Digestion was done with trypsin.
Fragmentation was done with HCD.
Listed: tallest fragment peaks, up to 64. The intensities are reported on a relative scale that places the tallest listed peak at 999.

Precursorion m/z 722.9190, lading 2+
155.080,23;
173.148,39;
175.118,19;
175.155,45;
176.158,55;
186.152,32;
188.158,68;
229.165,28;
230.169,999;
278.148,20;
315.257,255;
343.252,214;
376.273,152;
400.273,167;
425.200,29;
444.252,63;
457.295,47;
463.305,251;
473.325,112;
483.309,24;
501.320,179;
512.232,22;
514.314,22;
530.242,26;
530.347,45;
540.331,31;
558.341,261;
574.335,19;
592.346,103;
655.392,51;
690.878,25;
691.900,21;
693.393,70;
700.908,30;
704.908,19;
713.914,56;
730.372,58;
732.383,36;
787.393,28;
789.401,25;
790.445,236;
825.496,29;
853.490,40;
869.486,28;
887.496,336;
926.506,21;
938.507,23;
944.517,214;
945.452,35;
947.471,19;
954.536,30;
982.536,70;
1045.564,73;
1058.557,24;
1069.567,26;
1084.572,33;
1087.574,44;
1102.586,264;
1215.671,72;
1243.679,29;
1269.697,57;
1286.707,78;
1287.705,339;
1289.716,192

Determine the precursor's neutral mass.
1443.823 Da, found by subtracting 1.00728 from the m/z and multiplying the difference by 2.

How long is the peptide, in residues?
Length: 10 residues.

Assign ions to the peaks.
155.080 -> int(GP) | 230.169 -> cleaved tag | 315.257 -> a1 | 343.252 -> b1 | 376.273 -> y1 | 400.273 -> b2 | 425.200 -> int(PPTE) | 444.252 -> y6^2 | 463.305 -> y2 | 473.325 -> a3 | 483.309 -> b3-H2O | 501.320 -> b3 | 512.232 -> int(PPTES) | 530.347 -> a4 | 540.331 -> b4-H2O | 558.341 -> b4 | 574.335 -> y3-H2O | 592.346 -> y3 | 655.392 -> b5 | 693.393 -> y4 | 713.914 -> prec-H2O^2 | 790.445 -> y5 | 825.496 -> a7 | 853.490 -> b7 | 869.486 -> y6-H2O | 887.496 -> y6 | 926.506 -> y7-H2O | 944.517 -> y7 | 954.536 -> a8 | 982.536 -> b8 | 1045.564 -> y8 | 1069.567 -> b9 | 1084.572 -> y9-H2O | 1102.586 -> y9

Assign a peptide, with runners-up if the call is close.
(tmt)-IGTGPPTESK(tmt) 99%

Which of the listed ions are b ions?
b1, b2, b3, b4, b5, b7, b8 and b9.

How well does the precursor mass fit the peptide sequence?
The m/z calculates to 722.9242, so the error is -7.2 ppm.

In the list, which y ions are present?
y1, y2, y3, y4, y5, y6, y7, y8 and y9.

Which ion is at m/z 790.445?
That peak, m/z 790.445, is y5: the last 5 residues (PTESK), charge 1+.